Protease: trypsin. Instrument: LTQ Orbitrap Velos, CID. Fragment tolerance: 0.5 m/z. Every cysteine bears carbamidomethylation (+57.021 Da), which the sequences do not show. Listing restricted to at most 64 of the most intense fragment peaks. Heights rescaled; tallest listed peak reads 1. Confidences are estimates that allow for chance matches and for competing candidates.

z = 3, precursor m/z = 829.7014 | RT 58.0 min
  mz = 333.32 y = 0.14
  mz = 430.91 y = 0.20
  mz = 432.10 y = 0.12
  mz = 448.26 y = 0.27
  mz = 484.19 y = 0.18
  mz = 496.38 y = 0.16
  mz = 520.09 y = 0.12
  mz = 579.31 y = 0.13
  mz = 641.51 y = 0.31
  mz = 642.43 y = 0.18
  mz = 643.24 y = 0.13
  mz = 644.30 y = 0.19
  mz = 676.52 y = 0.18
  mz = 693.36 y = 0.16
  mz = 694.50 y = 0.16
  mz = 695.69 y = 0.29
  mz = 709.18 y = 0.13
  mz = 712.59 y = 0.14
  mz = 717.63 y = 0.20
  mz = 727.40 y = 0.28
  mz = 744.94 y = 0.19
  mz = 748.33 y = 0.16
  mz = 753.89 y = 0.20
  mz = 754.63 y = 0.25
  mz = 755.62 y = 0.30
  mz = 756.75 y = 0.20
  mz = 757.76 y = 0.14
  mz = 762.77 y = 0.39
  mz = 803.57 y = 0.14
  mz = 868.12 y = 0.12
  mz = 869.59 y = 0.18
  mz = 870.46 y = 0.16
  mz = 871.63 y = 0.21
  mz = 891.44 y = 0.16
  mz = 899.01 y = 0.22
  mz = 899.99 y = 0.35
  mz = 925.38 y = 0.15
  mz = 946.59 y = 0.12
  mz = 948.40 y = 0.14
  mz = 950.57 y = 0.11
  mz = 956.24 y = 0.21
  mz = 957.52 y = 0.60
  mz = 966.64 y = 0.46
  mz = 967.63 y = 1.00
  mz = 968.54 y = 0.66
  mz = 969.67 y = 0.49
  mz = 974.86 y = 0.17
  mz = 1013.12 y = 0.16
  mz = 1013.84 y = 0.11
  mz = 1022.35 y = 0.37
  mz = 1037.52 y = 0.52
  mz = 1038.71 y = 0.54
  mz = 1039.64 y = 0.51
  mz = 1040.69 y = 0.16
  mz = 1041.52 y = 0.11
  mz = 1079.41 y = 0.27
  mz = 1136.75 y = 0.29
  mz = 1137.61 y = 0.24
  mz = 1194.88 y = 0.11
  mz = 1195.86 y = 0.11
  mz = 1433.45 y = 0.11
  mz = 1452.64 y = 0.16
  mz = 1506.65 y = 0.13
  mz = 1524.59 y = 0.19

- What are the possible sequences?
  1. CGDDEDCFTGHGVAPDIGPIINK | 99%

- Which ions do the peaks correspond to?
  y(6): 641.51
y(7): 754.63
y(8): 869.59
y(9): 966.64
y(10): 1037.52
y(11): 1136.75
y(14)^2: 694.50
y(15)^2: 744.94
y(18)^2: 956.24
b(3): 333.32
b(4): 448.26
b(12)^2: 676.52
y(11) 13C: 1137.61

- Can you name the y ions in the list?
  y6, y7, y8, y9, y10, y11, y14, y15 and y18.